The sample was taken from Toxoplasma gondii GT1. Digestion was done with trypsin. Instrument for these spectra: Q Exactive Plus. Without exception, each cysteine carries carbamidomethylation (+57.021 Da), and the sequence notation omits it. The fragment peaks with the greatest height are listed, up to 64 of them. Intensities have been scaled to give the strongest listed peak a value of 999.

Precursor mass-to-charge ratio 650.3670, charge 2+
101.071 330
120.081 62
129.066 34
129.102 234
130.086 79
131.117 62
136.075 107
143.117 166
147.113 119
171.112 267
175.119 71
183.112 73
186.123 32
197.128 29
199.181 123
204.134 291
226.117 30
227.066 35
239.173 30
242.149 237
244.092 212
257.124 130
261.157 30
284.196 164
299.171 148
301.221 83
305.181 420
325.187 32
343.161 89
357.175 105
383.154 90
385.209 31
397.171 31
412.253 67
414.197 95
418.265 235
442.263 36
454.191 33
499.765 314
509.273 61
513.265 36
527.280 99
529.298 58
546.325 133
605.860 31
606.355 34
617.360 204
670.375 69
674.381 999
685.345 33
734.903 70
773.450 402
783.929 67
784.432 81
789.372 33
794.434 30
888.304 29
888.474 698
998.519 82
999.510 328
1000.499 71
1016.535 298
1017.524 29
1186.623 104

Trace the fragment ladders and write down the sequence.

The precursor at m/z 650.3670 with charge 2+ has a neutral mass of 1298.719 Da.

The y ions, taken from the C-terminus, build up from water plus a proton (19.018):
y1 147.113: +128.095 = K
y2 204.134: +57.021 = G
y3 305.181: +101.047 = T
y4 418.265: +113.084 = L/I
y5 546.325: +128.060 = Q
y6 617.360: +71.035 = A
y7 674.381: +57.021 = G
y8 773.450: +99.069 = V
y9 888.474: +115.024 = D
y10 1016.535: +128.061 = Q
What remains between the final y ion and the whole peptide (MH+)? 283.19 = an unresolved gap

Beginning at a proton (1.007), read the b ions from the N-terminus:
b2 171.112: +170.105 = possibly A + V, or G + L/I (order not shown)
b3 284.196: +113.084 = L/I
b4 412.253: +128.057 = Q
b5 527.280: +115.027 = D

Reading, N- to C-terminus: [170.105]LQDVGAQLTGK (unresolved stretches are given as masses). L is written for L/I.

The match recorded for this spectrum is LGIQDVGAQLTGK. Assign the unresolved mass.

170.105 = LG (calculated 170.106)
Its calculated mass is 1298.719 Da, and the precursor gives 1298.719.

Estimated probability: 0.99
Fragment annotation: {"y1": 147.113, "y2": 204.134, "y3": 305.181, "y4": 418.265, "y5": 546.325, "y6": 617.360, "y7": 674.381, "y8": 773.450, "y9": 888.474, "y10": 1016.535, "b2": 171.112, "b3": 284.196, "b4": 412.253, "b5": 527.280, "y1-H2O": 129.102, "y1-NH3": 130.086, "y2-H2O": 186.123, "y5-NH3": 529.298, "y10-H2O": 998.519, "y10-NH3": 999.510, "y10-H2O^2": 499.765, "b5-H2O": 509.273, "a2": 143.117, "GA internal": 129.066, "IQ internal": 242.149, "QD internal": 244.092, "GAQ internal": 257.124, "GIQ internal": 299.171, "QDV internal": 343.161, "IQD internal": 357.175, "GIQD internal": 414.197, "Q immonium": 101.071}